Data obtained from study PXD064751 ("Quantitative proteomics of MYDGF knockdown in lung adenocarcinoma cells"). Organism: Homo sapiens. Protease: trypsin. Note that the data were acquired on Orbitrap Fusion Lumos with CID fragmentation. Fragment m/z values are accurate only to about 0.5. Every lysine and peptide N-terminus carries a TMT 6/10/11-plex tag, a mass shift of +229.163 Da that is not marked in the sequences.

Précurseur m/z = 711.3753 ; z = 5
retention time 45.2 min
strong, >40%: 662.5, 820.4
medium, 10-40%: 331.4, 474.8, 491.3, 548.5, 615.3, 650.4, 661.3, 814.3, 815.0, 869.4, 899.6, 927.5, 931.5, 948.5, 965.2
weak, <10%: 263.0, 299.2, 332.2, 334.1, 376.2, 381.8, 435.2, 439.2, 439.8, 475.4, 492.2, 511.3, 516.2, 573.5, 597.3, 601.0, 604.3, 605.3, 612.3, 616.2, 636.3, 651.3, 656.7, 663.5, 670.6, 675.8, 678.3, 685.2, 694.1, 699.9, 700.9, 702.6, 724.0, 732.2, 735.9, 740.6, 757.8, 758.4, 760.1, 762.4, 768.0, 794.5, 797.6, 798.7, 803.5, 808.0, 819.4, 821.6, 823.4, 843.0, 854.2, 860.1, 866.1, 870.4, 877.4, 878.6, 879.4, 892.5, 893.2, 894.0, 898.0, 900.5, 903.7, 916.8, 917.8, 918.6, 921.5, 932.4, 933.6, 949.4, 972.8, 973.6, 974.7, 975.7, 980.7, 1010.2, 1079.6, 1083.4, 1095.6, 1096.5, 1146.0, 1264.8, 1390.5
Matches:
1. GAGTVFDAFPDQVAIQLNDTHPALAIPELM[Oxidation]R	98%
Monoisotopic mass: 3551.8285 Da; Precursor error: +3.3 ppm; Intensity explained: 46%; Bonds covered: 11 of 30; From protein: Glycogen phosphorylase, liver form (PYGL, P06737); Taxon: Homo sapiens; Order not shown by the fragments: G1-T4, F6-D7, P10-V13, I15-Q16, N18-I26, P27-E28, L29-R31
Peak annotations: 331.4 [y5++], 435.2 [y3], 474.8 [b8++], 516.2 [b4], 548.5 [b9++], 615.3 [b5], 616.2 [b5 iso1], 650.4 [y17+++], 661.3 [y5], 797.6 [y14++], 814.3 [y22-H2O+++], 820.4 [y22+++], 854.2 [y15++], 869.4 [y23+++], 877.4 [b7], 893.2 [y24+++], 931.5 [y25+++ or b8-NH3], 948.5 [b8], 949.4 [b8 iso1], 980.7 [b17++], 1010.2 [y18++], 1095.6 [b9], 1096.5 [b9 iso1]